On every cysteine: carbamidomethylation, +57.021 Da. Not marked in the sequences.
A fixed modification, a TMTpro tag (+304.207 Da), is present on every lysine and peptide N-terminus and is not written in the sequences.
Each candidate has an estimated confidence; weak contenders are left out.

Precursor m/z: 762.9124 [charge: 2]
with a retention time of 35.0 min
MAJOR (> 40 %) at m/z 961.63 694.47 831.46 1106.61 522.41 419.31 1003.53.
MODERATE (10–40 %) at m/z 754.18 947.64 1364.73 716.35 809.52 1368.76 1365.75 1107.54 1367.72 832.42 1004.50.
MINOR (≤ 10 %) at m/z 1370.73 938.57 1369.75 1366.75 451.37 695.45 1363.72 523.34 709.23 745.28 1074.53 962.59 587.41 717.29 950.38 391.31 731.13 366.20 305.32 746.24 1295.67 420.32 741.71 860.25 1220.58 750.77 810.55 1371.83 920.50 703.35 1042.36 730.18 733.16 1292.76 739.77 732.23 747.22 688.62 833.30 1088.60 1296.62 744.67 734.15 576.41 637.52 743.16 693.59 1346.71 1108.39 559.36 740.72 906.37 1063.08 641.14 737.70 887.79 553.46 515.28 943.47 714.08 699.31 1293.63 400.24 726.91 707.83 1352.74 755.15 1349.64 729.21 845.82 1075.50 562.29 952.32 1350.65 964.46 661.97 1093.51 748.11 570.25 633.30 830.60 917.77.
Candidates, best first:
1) NPAEDGDAK (near certain)
Mods: only the fixed ones
Monoisotopic mass: 1523.8077 Da
Precursor error: +1.7 ppm
Matched intensity: 55%
Cleavages seen: 7 of 8
Species: Rattus norvegicus
Ion assignments: 451.37 -> y1; 522.41 -> y2; 637.52 -> y3; 694.47 -> y4; 809.52 -> y5; 938.57 -> y6; 1106.61 -> y8; 419.31 -> b1; 587.41 -> b3; 716.35 -> b4; 831.46 -> b5; 1003.53 -> b7; 1074.53 -> b8; 920.50 -> y6-H2O; 1088.60 -> y8-H2O; 391.31 -> a1; 559.36 -> a3; 754.18 -> prec-H2O^2+; 420.32 -> b1 isotope; 523.34 -> y2 isotope; 695.45 -> y4 isotope; 717.29 -> b4 isotope; 810.55 -> y5 isotope; 832.42 -> b5 isotope; 1004.50 -> b7 isotope; 1075.50 -> b8 isotope; 1107.54 -> y8 isotope

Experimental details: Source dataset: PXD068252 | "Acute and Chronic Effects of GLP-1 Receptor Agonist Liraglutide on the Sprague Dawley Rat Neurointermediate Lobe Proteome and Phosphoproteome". The sample originates from Rattus norvegicus. Recorded for this sample: material: neurointermediate lobe of pituitary; strain: Sprague Dawley; fraction: 10. Protein digestion was performed with trypsin. For these measurements the instrument was Orbitrap Fusion Lumos and fragmentation was done by CID. Fragment masses are of low resolution, good to about 0.5 m/z.